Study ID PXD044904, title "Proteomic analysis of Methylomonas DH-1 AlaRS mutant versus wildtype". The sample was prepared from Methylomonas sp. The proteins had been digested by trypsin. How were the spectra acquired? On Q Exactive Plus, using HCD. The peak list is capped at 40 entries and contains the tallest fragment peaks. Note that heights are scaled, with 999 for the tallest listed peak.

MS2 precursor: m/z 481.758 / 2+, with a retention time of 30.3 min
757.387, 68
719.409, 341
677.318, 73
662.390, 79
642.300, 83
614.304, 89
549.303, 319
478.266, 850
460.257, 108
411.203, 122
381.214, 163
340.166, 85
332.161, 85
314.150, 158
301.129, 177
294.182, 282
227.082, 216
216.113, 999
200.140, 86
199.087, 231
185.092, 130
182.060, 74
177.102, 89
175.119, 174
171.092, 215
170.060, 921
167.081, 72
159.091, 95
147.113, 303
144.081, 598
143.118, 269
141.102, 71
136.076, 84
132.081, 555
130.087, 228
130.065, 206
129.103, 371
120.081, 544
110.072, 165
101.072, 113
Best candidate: (cam)-WGIAPSFK (85%)
Modified residues: carbamidomethylation on the N-terminus | Chemical formula: C47H67N11O11 | Share of listed intensity explained: 54% | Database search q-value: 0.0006 | Measured neutral mass: 961.501 Da | Order taken from the database: none
Ion assignments: 216.113 a1, 478.266 y4, 120.081 imm F, 129.103 y1-H2O, 719.409 y7, 549.303 y5, 147.113 y1, 294.182 y2, 130.087 y1-NH3, 301.129 b2, 381.214 y3, 314.150 internal PSF-H2O, 185.092 internal PS, 460.257 y4-H2O, 159.091 imm W, 332.161 internal PSF, 662.390 y6, 167.081 internal PS-H2O